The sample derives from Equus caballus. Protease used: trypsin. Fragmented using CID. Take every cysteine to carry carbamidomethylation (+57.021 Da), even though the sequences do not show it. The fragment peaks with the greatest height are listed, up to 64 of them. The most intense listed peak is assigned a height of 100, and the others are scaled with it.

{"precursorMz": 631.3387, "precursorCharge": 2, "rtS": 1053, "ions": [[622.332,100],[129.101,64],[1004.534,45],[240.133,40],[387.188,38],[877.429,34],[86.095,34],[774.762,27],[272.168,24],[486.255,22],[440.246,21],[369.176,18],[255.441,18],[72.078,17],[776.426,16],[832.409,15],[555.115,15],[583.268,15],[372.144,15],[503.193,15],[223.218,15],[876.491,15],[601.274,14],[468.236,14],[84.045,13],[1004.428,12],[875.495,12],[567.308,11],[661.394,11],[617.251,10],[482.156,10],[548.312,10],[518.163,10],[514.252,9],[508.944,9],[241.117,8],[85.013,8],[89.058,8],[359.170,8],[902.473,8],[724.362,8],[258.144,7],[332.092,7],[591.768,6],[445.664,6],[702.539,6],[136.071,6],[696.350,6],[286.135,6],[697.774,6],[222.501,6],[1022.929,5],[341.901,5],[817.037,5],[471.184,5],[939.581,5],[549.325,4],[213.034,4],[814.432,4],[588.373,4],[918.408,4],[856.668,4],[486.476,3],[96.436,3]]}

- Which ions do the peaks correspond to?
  {"622.332": "p-H2O++", "1004.534": "y8", "240.133": "b2-H2O", "387.188": "b3", "877.429": "b7", "86.095": "L/I immonium", "272.168": "y2", "486.255": "b4", "369.176": "b3-H2O", "776.426": "y6", "583.268": "b5-H2O", "601.274": "b5", "468.236": "b4-H2O", "84.045": "E-H2O immonium", "875.495": "y7", "661.394": "y5", "548.312": "y4", "241.117": "b2-NH3", "258.144": "b2", "696.350": "b6-H2O"}

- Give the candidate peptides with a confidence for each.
  EKEVDLYLPR (99%)

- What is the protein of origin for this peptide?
  Serpin domain-containing protein (LOC100051301, A0A5F5PZN6), residues 276 to 285.

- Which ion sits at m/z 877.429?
  The ion at m/z 877.429 is b7, corresponding to the first 7 residues (EKEVDLY), charge 1+.

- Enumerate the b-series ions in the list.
  b2, b3, b4, b5 and b7.